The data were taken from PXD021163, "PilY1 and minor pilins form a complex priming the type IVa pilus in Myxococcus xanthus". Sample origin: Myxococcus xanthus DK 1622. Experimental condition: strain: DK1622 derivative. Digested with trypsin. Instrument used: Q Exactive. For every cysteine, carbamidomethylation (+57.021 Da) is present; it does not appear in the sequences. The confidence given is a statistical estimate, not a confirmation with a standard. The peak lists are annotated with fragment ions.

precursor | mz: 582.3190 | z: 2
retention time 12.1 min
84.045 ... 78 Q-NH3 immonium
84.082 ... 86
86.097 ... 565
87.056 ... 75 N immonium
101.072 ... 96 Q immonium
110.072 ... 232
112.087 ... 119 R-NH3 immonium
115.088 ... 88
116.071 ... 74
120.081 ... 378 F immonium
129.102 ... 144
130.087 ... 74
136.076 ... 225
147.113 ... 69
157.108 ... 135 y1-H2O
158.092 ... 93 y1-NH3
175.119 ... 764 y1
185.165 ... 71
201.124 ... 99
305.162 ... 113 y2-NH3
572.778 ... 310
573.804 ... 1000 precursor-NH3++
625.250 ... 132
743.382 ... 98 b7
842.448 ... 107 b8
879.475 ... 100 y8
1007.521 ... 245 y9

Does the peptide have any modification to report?
No reportable modification.

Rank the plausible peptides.
RQVSSNAVFR
Posterior probability: 99%

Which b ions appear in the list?
b7 and b8.

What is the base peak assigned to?
m/z 573.804 is assigned as precursor-NH3++, that is, the whole peptide after loss of ammonia.